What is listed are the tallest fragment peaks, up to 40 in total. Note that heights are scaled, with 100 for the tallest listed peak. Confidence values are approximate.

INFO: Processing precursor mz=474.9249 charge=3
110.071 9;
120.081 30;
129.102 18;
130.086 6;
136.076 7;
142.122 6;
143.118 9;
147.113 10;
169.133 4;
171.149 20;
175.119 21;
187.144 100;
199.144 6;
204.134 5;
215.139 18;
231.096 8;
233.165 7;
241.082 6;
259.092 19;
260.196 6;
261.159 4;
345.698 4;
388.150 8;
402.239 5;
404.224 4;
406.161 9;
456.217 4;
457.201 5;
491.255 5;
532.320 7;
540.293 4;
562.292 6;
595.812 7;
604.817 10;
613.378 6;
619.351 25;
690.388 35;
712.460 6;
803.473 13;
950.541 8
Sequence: TLEEFLASTQRK [99%]
PTMs: none; Theoretical neutral mass: 1421.7514 Da; Share of listed intensity explained: 74%; Bond coverage: 8 of 11; Protein match: Nucleobindin-1 (NUCB1, Q02818); Position in protein: 313-324; Organism: Homo sapiens; Neutral mass: 1421.753 Da; Stretches of unproven order: T1-L2, T9-R11
What each peak is: y1 = 147.113; y4 = 532.320; y5 = 619.351; y6 = 690.388; y6 2+ = 345.698; y7 = 803.473; y7 2+ = 402.239; y8 = 950.541; y9 2+ = 540.293; y10 2+ = 604.817; b2 = 215.139; y1-H2O = 129.102; y1-NH3 = 130.086; y10-H2O 2+ = 595.812; a2 = 187.144; int(EE-CO) = 231.096; int(FL-CO) = 233.165; int(EE-H2O) = 241.082; int(EE) = 259.092; int(FL) = 261.159; int(EEF-H2O) = 388.150; int(EEF) = 406.161; imm F = 120.081

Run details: The sample derives from Homo sapiens. The fragments were produced by HCD.